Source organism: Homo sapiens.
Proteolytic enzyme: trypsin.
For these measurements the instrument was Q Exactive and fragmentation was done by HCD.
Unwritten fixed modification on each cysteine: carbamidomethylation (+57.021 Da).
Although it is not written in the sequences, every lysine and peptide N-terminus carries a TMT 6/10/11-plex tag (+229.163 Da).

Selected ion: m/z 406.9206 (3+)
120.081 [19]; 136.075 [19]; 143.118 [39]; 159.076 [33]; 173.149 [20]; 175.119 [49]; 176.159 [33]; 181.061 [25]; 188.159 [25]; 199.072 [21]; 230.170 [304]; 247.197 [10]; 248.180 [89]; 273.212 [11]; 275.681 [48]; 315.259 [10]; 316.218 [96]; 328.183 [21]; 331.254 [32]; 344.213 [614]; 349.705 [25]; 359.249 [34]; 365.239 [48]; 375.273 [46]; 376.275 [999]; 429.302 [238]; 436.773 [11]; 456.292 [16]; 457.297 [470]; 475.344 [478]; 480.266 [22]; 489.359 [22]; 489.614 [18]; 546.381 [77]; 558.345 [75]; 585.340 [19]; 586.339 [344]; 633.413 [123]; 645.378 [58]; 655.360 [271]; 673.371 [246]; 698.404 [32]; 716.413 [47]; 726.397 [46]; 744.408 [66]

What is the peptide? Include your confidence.
NLESAVK - 99%

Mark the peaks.
internal SA 159.076, intact tag 230.170, a1 316.218, b1 344.213, y1-17 359.249, y1 376.275, a2 429.302, b2 457.297, y2 475.344, y3 546.381, a3 558.345, b3 586.339, y4 633.413, a4 645.378, b4-18 655.360, b4 673.371, a5 716.413, b5-18 726.397, b5 744.408